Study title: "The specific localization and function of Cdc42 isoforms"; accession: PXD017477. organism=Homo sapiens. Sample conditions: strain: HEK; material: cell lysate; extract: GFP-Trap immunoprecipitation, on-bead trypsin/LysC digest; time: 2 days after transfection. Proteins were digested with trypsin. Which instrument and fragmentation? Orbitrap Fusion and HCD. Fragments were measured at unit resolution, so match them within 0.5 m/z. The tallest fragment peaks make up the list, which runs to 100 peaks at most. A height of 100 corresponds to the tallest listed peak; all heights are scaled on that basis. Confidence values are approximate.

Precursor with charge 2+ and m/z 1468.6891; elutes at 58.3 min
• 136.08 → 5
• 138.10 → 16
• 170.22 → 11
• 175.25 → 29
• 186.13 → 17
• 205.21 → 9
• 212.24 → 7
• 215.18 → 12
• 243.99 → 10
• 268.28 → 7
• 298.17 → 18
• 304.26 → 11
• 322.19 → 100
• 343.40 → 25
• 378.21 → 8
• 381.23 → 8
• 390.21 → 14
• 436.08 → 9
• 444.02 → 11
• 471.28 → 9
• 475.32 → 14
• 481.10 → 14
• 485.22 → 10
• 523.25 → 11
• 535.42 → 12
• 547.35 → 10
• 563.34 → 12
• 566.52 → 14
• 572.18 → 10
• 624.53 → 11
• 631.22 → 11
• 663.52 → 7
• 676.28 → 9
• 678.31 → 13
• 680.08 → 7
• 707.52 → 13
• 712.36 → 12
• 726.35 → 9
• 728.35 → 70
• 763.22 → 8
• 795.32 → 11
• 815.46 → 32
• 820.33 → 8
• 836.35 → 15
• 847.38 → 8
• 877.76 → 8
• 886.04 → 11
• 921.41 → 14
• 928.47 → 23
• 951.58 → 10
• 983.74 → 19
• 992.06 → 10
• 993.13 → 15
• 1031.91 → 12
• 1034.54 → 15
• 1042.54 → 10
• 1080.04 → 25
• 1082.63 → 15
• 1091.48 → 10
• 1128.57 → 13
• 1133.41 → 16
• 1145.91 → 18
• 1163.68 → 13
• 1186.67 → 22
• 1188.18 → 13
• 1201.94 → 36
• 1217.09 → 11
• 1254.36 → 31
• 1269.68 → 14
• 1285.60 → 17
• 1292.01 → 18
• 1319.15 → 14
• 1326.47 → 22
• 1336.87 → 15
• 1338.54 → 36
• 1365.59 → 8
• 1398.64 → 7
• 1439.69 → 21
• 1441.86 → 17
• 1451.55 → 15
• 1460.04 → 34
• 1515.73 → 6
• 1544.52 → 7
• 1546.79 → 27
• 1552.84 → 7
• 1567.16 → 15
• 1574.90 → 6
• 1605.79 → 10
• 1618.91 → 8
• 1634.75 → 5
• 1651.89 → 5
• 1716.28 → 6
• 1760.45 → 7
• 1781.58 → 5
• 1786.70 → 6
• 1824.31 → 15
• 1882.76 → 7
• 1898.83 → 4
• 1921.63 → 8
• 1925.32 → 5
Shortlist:
1. GQVTLYEHNNELVTGSSYESPPPDFR 99%
PTMs: none | Molecular formula: C129H190N34O45 | Precursor mass error: +0.4 ppm | Measured neutral mass: 2935.364 Da | Order not fixed by the main ion series: G1-Q2, V3-H8, N10-E11, G15-E19, P23-D24
Ion assignments: 322.19 = y2 | 728.35 = y6 | 1201.94 = b22++ | 1338.54 = y12 | 1460.04 = precursor-H2O++ | 815.46 = y7 | 175.25 = y1 | 928.47 = b8 | 1439.69 = y13 | 186.13 = b2 | 1285.60 = b11 | 1128.57 = a10 | 631.22 = y5 | 304.26 = y2-H2O | 1042.54 = b9 | 471.28 = a5 | 1398.64 = b12 | 268.28 = b3-NH3 | 1651.89 = y15 | 136.08 = imm(Y) | 1634.75 = y15-NH3